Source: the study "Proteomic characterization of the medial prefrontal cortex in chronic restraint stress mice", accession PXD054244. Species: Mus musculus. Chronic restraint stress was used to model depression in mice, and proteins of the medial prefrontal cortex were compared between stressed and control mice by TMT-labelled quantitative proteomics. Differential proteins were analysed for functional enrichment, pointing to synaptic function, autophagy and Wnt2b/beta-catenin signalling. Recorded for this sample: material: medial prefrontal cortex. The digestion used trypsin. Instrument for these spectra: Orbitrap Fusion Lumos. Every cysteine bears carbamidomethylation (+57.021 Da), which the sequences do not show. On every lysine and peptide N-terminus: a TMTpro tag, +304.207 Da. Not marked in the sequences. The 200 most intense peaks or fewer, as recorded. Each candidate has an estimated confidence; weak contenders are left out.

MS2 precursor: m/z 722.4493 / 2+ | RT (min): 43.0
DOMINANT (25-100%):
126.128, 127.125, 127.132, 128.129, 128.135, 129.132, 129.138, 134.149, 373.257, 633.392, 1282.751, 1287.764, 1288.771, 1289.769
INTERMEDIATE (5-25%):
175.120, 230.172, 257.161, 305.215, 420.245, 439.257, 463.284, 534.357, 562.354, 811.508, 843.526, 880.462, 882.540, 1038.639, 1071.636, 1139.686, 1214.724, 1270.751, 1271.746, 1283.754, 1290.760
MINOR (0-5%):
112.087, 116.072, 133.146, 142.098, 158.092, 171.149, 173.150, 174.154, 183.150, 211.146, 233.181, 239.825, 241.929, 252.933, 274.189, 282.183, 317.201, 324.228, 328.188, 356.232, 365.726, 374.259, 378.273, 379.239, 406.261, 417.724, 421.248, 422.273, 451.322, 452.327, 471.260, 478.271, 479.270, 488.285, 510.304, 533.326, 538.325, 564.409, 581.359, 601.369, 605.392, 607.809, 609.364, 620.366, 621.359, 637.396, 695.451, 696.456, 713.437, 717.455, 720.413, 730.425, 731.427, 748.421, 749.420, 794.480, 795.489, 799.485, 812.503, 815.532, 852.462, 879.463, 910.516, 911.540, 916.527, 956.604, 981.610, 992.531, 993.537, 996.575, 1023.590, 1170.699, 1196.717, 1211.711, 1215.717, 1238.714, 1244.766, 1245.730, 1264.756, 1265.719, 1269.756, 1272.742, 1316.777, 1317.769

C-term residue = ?
It is arginine (R).

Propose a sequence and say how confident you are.
TGVAPIIDVVR [99%]

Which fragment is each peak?
112.087 (R-NH3 immonium) | 126.128 (tag reporter) | 127.125 (tag reporter) | 127.132 (tag reporter) | 128.129 (tag reporter) | 128.135 (tag reporter) | 129.132 (tag reporter) | 129.138 (tag reporter) | 133.146 (tag reporter) | 134.149 (tag reporter) | 158.092 (y1-NH3) | 175.120 (y1) | 257.161 (y2-NH3) | 274.189 (y2) | 282.183 (internal-API) | 305.215 (tag ion) | 324.228 (internal-PII) | 328.188 (internal-IDV) | 356.232 (y3-NH3) | 373.257 (y3) | 374.259 (y3 M+1) | 378.273 (a1) | 406.261 (b1) | 439.257 (internal-PIID) | 463.284 (b2) | 471.260 (y4-NH3) | 488.285 (y4) | 534.357 (a3) | 538.325 (internal-PIIDV) | 562.354 (b3) | 601.369 (y5) | 605.392 (a4) | 633.392 (b4) | 637.396 (internal-PIIDVV) | 696.456 (y6-H2O) | 713.437 (parent-H2O++) | 794.480 (y7-NH3) | 795.489 (y7-NH3 M+1) | 811.508 (y7) | 815.532 (a6) | 843.526 (b6) | 882.540 (y8) | 956.604 (b7) | 981.610 (y9) | 1038.639 (y10) | 1071.636 (b8) | 1170.699 (b9) | 1269.756 (b10)

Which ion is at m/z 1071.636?
m/z 1071.636: b8, the first 8 residues (TGVAPIID), charge 1+.